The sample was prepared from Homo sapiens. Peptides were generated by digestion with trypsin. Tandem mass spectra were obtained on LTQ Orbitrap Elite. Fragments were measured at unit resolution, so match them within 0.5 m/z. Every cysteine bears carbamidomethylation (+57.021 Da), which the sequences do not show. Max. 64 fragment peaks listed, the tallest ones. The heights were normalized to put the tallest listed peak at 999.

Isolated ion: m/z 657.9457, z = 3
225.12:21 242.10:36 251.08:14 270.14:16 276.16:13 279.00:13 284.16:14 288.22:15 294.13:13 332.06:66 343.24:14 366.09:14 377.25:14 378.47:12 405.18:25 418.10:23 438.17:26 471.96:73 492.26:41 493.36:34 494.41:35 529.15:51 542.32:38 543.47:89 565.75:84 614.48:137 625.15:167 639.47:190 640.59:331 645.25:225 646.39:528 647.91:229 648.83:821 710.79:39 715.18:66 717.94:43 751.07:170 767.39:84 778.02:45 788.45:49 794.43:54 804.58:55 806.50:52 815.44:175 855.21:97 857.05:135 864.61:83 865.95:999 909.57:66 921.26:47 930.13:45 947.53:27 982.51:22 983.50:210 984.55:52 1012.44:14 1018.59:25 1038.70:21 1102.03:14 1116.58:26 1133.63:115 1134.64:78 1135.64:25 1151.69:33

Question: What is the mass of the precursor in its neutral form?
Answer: 1970.815 Da, where the mass equals 3 times (m/z − 1.00728).

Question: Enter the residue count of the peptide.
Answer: The peptide has 15 residues.

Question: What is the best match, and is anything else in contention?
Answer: LQTEAQEDDWYDCHR[Label:13C(6)], 99%

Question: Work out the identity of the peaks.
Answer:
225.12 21 b2-NH3
242.10 36 b2
251.08 14 unassigned
270.14 16 unassigned
276.16 13 unassigned
279.00 13 unassigned
284.16 14 unassigned
288.22 15 unassigned
294.13 13 unassigned
332.06 66 unassigned
343.24 14 b3
366.09 14 unassigned
377.25 14 unassigned
378.47 12 unassigned
405.18 25 unassigned
418.10 23 unassigned
438.17 26 unassigned
471.96 73 unassigned
492.26 41 unassigned
493.36 34 unassigned
494.41 35 unassigned
529.15 51 y7^2+
542.32 38 unassigned
543.47 89 b5
565.75 84 unassigned
614.48 137 y14-H2O^3+
625.15 167 unassigned
639.47 190 unassigned
640.59 331 unassigned
645.25 225 unassigned
646.39 528 unassigned
647.91 229 unassigned
648.83 821 unassigned
710.79 39 unassigned
715.18 66 unassigned
717.94 43 unassigned
751.07 170 y11^2+
767.39 84 unassigned
778.02 45 unassigned
788.45 49 unassigned
794.43 54 unassigned
804.58 55 unassigned
806.50 52 unassigned
815.44 175 y12^2+
855.21 97 unassigned
857.05 135 y13-H2O^2+
864.61 83 unassigned
865.95 999 y13^2+
909.57 66 unassigned
921.26 47 unassigned
930.13 45 y14^2+
947.53 27 unassigned
982.51 22 unassigned
983.50 210 unassigned
984.55 52 unassigned
1012.44 14 unassigned
1018.59 25 unassigned
1038.70 21 unassigned
1102.03 14 unassigned
1116.58 26 unassigned
1133.63 115 unassigned
1134.64 78 unassigned
1135.64 25 unassigned
1151.69 33 unassigned

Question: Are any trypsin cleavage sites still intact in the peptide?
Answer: None present.

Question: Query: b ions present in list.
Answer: b2, b3 and b5.